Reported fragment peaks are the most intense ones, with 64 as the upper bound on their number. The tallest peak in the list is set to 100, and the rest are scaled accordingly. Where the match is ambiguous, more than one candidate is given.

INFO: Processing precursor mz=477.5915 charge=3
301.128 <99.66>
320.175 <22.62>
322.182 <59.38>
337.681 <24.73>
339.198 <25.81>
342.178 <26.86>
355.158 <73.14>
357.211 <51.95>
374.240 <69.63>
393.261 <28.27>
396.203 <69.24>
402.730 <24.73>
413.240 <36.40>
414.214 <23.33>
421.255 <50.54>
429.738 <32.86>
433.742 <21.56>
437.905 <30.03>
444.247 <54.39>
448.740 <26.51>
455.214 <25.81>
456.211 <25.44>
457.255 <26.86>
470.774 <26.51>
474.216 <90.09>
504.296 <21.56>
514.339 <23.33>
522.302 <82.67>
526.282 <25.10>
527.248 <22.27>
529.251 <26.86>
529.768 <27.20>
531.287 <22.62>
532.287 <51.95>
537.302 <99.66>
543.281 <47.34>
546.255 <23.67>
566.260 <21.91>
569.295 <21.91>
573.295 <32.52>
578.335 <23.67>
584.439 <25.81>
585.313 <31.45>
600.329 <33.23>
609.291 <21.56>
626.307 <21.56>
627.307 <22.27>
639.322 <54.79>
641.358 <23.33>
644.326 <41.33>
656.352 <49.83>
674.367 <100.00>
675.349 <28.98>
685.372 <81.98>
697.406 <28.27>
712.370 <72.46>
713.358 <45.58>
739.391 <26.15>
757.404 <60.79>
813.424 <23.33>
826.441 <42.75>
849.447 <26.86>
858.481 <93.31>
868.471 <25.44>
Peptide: TDKEVALHYLNK 99%
Molecular formula: C64H103N17O20 | Calculated mass: 1429.7565 Da | Mass error: -2.7 ppm | Intensity explained: 38% | Bond coverage: 6 of 11 | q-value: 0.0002 | Measured neutral mass: 1429.753 Da
Annotation:
* 337.681 = y5(2+)
* 357.211 = y3-NH3
* 374.240 = y3
* 413.240 = EVAL internal
* 414.214 = LHY internal
* 421.255 = VALH internal
* 429.738 = y7(2+)
* 456.211 = b4-H2O
* 470.774 = y8-NH3(2+)
* 474.216 = b4
* 537.302 = y4
* 573.295 = b5
* 626.307 = b6-H2O
* 627.307 = b6-NH3
* 644.326 = b6
* 656.352 = y11-H2O(2+)
* 674.367 = y5
* 739.391 = b7-H2O
* 757.404 = b7
* 858.481 = y7

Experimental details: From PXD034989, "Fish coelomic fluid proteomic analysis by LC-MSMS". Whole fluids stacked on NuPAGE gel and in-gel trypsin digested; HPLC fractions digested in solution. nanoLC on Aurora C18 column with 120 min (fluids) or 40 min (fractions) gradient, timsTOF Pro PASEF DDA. Peptides were generated by digestion with trypsin. MS instrument: timsTOF Pro.